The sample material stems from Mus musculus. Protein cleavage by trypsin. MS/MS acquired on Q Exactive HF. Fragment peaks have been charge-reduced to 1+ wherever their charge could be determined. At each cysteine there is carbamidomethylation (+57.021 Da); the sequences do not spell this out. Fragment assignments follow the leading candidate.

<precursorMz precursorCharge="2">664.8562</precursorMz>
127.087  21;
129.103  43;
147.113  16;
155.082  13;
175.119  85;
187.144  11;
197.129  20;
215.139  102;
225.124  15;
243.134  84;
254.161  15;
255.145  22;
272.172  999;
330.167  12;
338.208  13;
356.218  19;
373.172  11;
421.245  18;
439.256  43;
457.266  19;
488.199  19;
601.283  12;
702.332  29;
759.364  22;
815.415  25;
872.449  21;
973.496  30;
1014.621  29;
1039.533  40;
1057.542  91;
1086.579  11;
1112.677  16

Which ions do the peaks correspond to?
y2 272.17 | a2 215.14 | b9 1057.54 | y1 175.12 | b2 243.13 | b4-H2O 439.26 | b9-H2O 1039.53 | y8 973.50 | y6 759.36 | y2-NH3 255.15 | y7 872.45 | b4 457.27 | b3 356.22 | DEKD internal 488.20 | b2-H2O 225.12 | y2-H2O 254.16 | b3-H2O 338.21 | TLD internal 330.17 | DEK internal 373.17 | y9 1086.58

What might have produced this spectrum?
  ELLTLDEKDPR (prob. 99%)

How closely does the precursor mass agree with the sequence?
m/z (calc) = 664.8564; error = -0.4 ppm.